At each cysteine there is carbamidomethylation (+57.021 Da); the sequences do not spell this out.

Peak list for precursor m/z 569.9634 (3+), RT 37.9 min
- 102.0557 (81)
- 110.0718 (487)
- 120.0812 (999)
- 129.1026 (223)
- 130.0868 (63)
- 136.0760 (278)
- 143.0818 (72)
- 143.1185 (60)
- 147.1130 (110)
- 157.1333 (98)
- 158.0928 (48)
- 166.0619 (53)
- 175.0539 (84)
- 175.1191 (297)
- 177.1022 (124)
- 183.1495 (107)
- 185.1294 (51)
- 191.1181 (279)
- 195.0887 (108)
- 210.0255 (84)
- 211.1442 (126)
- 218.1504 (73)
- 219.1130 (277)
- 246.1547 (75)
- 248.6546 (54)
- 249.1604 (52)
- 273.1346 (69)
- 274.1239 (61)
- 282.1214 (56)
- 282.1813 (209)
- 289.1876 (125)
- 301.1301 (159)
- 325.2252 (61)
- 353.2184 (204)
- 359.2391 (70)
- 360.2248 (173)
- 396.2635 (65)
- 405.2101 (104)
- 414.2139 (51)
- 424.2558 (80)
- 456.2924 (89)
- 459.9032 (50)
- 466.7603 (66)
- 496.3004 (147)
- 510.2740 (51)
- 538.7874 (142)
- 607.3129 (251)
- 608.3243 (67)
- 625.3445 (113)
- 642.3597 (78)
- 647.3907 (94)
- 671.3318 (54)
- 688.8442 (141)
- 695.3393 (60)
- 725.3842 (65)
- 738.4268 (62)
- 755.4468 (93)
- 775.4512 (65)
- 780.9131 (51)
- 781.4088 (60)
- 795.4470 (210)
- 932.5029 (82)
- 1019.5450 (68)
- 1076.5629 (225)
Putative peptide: FAIYHGSHGLEHIAR
Confidence: 99%
PTMs: none
Mass error: +2.5 ppm
Share of listed intensity explained: 65%
Protein: Glycine dehydrogenase (decarboxylating), mitochondrial (GLDC, P23378)
Residues: 395-409
Observed mass: 1706.868 Da
Residues the ladder does not order: none
Peak assignments:
- E immonium, 102.0557
- H immonium, 110.0718
- F immonium, 120.0812
- Y immonium, 136.0760
- int(AI-CO), 157.1333
- y_1-NH3, 158.0928
- y_1, 175.1191
- int(AI), 185.1294
- a_2, 191.1181
- int(HG), 195.0887
- b_2, 219.1130
- y_2, 246.1547
- y_4 2+, 248.6546
- int(YH-CO), 273.1346
- int(HGS), 282.1214
- int(YH), 301.1301
- y_3, 359.2391
- int(IYH), 414.2139
- y_8 2+, 466.7603
- y_4, 496.3004
- y_9 2+, 510.2740
- y_10 2+, 538.7874
- y_11 2+, 607.3129
- y_5-NH3, 608.3243
- y_5, 625.3445
- b_6-H2O, 671.3318
- y_12 2+, 688.8442
- y_6, 738.4268
- y_14 2+, 780.9131
- y_14 2+ 13C, 781.4088
- y_7, 795.4470
- y_8, 932.5029
- y_9, 1019.5450
- y_10, 1076.5629

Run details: The origin of the sample is Homo sapiens. Recorded for this sample: material: liver tissue; method: LC-MS/MS, Q Exactive HF. The spectra were recorded with HCD fragmentation.